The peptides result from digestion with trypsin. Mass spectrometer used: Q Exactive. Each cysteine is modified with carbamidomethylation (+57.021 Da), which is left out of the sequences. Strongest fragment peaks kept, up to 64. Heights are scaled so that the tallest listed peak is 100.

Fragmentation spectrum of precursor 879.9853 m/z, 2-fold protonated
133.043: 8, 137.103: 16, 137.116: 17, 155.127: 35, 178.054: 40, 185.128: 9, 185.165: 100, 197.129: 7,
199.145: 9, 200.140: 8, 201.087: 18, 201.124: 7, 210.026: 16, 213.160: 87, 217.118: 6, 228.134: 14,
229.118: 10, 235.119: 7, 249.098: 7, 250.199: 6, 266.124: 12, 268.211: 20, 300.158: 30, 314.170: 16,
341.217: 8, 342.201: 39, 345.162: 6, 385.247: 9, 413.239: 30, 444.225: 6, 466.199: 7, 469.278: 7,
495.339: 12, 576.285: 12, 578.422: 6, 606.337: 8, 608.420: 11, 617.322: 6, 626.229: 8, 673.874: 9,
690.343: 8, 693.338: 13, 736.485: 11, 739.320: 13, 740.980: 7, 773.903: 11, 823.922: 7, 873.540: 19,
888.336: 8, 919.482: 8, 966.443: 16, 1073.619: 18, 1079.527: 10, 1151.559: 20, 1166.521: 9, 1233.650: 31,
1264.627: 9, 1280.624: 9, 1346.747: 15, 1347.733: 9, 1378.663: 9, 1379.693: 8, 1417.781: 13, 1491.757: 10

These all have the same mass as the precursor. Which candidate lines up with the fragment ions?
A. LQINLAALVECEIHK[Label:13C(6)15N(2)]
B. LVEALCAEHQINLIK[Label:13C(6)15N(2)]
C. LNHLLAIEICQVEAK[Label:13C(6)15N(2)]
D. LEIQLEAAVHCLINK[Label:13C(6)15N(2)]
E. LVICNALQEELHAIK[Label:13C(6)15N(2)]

Select B (LVEALCAEHQINLIK[Label:13C(6)15N(2)]).

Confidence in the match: very strong
What each peak is: 133.043 imm. C(cam) | 137.116 y1-H2O | 155.127 y1 | 185.128 internal AL | 185.165 a2 | 200.140 internal IN-CO | 201.087 internal EA | 201.124 internal VE-CO | 213.160 b2 | 228.134 internal IN | 229.118 internal VE | 250.199 y2-H2O | 266.124 internal HQ | 268.211 y2 | 300.158 internal VEA | 314.170 internal EAL | 341.217 internal INL | 342.201 b3 | 345.162 internal ALC | 385.247 a4 | 413.239 b4 | 469.278 internal QINL | 495.339 y4 | 576.285 b10 2+ | 608.420 y5 | 617.322 y10 2+ | 673.874 y11 2+ | 736.485 y6 | 773.903 y13 2+ | 873.540 y7 | 1073.619 y9 | 1151.559 b10 | 1233.650 y10 | 1264.627 b11 | 1346.747 y11 | 1378.663 b12 | 1417.781 y12 | 1491.757 b13